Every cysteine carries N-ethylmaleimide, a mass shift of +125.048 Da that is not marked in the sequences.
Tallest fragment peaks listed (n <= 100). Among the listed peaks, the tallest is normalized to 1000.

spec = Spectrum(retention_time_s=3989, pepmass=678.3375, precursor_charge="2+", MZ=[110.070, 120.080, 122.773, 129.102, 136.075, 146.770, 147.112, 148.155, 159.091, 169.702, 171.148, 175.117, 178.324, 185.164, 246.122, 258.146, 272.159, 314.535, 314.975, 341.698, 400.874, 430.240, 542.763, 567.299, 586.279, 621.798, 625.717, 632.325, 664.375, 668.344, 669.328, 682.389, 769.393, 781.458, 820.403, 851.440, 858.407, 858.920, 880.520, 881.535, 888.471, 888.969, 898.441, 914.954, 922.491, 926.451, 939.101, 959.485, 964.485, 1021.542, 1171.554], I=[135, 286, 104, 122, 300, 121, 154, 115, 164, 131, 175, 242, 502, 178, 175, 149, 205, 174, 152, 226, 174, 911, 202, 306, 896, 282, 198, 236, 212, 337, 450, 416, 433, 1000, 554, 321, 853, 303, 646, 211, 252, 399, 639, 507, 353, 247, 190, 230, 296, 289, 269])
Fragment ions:
175.12  y1
430.24  y4
567.30  y5
668.34  y6
769.39  y7
898.44  y8
542.76  y9++
1171.55  y10
586.28  y10++
621.80  y11++
272.16  b3
926.45  b8
669.33  precursor-H2O++
110.07  imm H
159.09  imm W
Suggested sequence: LASWETTHPGTR
Est. probability: 99%
Mods: none
Molecular formula: C59H90N18O19
Calculated monoisotopic mass: 1354.6630 Da
Precursor error: -1.9 ppm
Cleavages seen: 9 of 11
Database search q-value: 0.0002
Specificity: one end was not made by the enzyme

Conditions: The study's record names Yarrowia lipolytica and Rhodotorula toruloides. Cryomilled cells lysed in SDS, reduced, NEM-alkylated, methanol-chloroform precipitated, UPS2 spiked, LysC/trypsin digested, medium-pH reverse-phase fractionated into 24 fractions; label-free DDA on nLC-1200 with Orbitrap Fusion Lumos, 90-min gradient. Digest: trypsin. Fragmentation = HCD.